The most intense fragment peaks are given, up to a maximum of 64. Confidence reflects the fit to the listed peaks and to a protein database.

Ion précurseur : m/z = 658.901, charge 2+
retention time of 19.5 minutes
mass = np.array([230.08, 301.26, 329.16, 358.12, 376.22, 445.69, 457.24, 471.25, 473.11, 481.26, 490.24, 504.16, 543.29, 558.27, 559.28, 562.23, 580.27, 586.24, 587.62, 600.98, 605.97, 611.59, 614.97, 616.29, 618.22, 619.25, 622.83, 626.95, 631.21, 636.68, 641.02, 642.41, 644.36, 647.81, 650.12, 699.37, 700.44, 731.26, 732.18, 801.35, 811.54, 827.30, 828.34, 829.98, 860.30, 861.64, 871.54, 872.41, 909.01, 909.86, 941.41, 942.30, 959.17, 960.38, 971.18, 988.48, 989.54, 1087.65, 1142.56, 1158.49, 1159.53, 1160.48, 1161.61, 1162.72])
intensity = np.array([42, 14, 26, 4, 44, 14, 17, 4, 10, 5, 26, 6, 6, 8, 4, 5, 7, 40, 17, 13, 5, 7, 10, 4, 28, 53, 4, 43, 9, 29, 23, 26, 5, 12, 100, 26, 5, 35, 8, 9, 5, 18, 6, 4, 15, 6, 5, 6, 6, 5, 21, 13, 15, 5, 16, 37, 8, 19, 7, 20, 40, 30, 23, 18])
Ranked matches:
  (tmt)-VQELQNK(tmt) [0.98]
Modifications: a TMT 6/10/11-plex tag on the N-terminus and a TMT 6/10/11-plex tag on K7; Calculated mass: 1315.7865 Da; Cleavages seen: 6 of 6; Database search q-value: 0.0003; Stretches of unproven order: none
Assignments: 650.12: p-H2O²⁺ | 376.22: y1 | 586.24: b3 | 988.48: y6 | 731.26: y4 | 618.22: y3 | 490.24: y2 | 699.37: b4 | 329.16: b1 | 941.41: b6 | 827.30: b5 | 457.24: b2 | 860.30: y5 | 301.26: a1 | 942.30: b6 13C | 989.54: y6 13C | 558.27: a3 | 732.18: y4 13C | 828.34: b5 13C | 700.44: b4 13C | 358.12: y1-H2O

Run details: Sample: Homo sapiens. Recorded for this sample: material: cells (streptavidin-enriched proximity-labeled proteins); genotype: doxycycline-inducible AT1R-APEX overexpression; extract: biotin-streptavidin enrichment; method: TMT multiplexed labeling, Orbitrap. Peptides were generated by digestion with trypsin. Fragmentation was carried out by CID. MS2 resolution: low (0.5 m/z tolerance).